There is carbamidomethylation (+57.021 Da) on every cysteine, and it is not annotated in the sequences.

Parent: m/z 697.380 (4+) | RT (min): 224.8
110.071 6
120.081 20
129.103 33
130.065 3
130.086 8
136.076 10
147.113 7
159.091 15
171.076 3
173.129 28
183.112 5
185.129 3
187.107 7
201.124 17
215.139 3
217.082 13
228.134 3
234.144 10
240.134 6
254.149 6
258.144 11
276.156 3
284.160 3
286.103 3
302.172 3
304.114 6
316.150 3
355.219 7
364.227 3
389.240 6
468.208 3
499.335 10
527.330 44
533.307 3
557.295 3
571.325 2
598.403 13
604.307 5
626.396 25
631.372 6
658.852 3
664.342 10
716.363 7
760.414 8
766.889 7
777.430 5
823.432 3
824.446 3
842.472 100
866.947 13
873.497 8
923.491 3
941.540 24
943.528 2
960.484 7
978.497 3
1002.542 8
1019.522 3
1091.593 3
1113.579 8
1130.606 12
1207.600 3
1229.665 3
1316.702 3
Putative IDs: {"RISGLVTDVISLTDSVQELENKIEK": "fairly confident, 90%"}
Elemental formula: C120H208N32O43
Monoisotopic mass: 2785.5073 Da
Bond coverage: 19 of 24
From protein: Inhibitor of nuclear factor kappa-B kinase-interacting protein (IKBIP, Q70UQ0)
Position in protein: 181-205
Species: Homo sapiens
Observed mass: 2785.491 Da
Residues the ladder does not order: R1-L5, N21-K22
Interpreted peaks: {"b8": 842.472, "b5": 527.330, "y1-H2O": 129.103, "internal IS-CO": 173.129, "b6": 626.396, "b9": 941.540, "internal IS": 201.124, "a6": 598.403, "internal TD": 217.082, "y15 2+": 866.947, "y9": 1130.606, "y2-H2O": 258.144, "a5": 499.335, "y6": 760.414, "y7": 873.497, "y9-NH3": 1113.579, "y8": 1002.542, "y1-NH3": 130.086, "y13 2+": 766.889, "y1": 147.113, "internal SV": 187.107, "y12 2+": 716.363, "b7-H2O 2+": 355.219, "y6 3+": 254.149, "y3": 389.240, "internal TDS": 304.114, "y5": 631.372, "internal IS-H2O": 183.112, "internal LT": 215.139, "y11": 1316.702, "internal SLT-H2O": 284.160, "y2": 276.156, "internal VTD": 316.150, "y14 2+": 823.432, "y9-NH3 2+": 557.295, "internal TDS-H2O": 286.103, "internal VQ": 228.134, "y16 2+": 923.491, "y10": 1229.665, "y11 2+": 658.852, "internal SLT": 302.172, "b8-H2O": 824.446, "b7 2+": 364.227, "b11 2+": 571.325}

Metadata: Source organism: Homo sapiens. Conditions of this sample: material: primary fibroblasts; treatment: untreated control; extract: nuclear protein fraction; method: LC-MS/MS Q Exactive, data-dependent, label-free. Cleaved with trypsin. Fragmented by HCD.